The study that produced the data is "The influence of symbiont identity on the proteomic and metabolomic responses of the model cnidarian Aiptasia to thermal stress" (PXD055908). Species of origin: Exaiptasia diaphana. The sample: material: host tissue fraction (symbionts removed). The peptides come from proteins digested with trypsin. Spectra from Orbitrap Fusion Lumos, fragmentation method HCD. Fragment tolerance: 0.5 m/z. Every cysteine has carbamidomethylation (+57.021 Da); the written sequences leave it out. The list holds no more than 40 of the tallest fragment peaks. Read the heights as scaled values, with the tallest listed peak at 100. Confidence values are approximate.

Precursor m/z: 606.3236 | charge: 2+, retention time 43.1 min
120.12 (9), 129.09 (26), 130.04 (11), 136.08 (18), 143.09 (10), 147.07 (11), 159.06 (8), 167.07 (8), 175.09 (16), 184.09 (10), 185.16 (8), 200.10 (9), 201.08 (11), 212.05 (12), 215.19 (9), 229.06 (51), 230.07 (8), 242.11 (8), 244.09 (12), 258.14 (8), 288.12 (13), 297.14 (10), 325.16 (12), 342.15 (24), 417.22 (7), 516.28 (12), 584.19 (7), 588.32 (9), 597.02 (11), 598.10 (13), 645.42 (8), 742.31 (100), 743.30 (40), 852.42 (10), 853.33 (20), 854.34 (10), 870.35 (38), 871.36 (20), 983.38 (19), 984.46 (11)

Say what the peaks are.
* 175.09 = y1
* 288.12 = y2
* 417.22 = y3
* 516.28 = y4
* 645.42 = y5
* 742.31 = y6
* 870.35 = y7
* 983.38 = y8
* 229.06 = b2
* 342.15 = b3
* 852.42 = y7-H2O
* 212.05 = b2-NH3
* 325.16 = b3-NH3
* 201.08 = a2
* 743.30 = y6 13C
* 871.36 = y7 13C
* 984.46 = y8 13C

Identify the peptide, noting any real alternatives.
NNIQPEVELR (99%)